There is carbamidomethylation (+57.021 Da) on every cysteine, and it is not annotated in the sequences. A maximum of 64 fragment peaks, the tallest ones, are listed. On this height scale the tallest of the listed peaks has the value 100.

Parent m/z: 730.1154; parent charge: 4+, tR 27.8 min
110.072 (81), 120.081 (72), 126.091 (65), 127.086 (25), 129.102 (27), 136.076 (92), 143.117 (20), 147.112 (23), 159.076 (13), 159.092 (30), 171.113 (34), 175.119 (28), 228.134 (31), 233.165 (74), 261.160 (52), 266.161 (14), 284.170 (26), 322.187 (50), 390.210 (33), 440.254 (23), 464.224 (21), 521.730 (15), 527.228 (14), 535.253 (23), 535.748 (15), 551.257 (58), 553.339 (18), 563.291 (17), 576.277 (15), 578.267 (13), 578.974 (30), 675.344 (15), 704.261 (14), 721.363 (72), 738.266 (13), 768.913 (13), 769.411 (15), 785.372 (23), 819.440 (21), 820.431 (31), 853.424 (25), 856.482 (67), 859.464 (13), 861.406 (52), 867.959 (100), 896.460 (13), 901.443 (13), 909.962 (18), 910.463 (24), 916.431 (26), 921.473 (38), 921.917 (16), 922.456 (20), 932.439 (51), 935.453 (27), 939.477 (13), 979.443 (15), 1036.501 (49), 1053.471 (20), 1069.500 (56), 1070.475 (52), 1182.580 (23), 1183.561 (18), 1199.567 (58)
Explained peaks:
| m/z | ion |
|---|---|
| 175.119 | y1 |
| 390.210 | y3 |
| 576.277 | y5 |
| 675.344 | y6 |
| 861.406 | y8 |
| 932.439 | y9 |
| 1069.500 | y10 |
| 535.253 | y10^2 |
| 1182.580 | y11 |
| 768.913 | y14^2 |
| 819.440 | y15^2 |
| 867.959 | y16^2 |
| 578.974 | y16^3 |
| 935.453 | y26^3 |
| 171.113 | b2 |
| 228.134 | b3 |
| 143.117 | a2 |
| 322.187 | internal LHA |
| 440.254 | internal PTK[+42.0106]A |
| 110.072 | Imm-H |
| 126.091 | Imm-K(ac)-NH3 |
| 769.411 | y14^2 13C |
Interpretation: LGGTCLHNGCIPTK[+42.0106]ALLHAGEVADQSR (almost certain)
PTMs: acetylation on K14; Error: -0.3 ppm; Explained intensity: 39%; Bond coverage: 14 of 26; Neutral mass: 2916.432 Da; Order taken from the database: T4-I11, K14-L16, G20-E21, A23-D24, Q25-S26

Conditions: Sample: Streptomyces coelicolor. Mycelium from TSB with 50 mM glucose was lysed in urea buffer with deacetylase inhibitors, TCA-precipitated and trypsin-digested. Acetyl- or succinyl-lysine peptides were enriched with antibody beads and run by nanoLC-MS/MS, data-dependent top 20, on a Q Exactive Orbitrap. Recorded for this sample: strain: M145; material: mycelium cells; medium: TSB with 50 mM glucose; time: log phase, 2 days. The proteins were cleaved with trypsin. The measurements used Q Exactive HF-X as the mass spectrometer and HCD for fragmentation.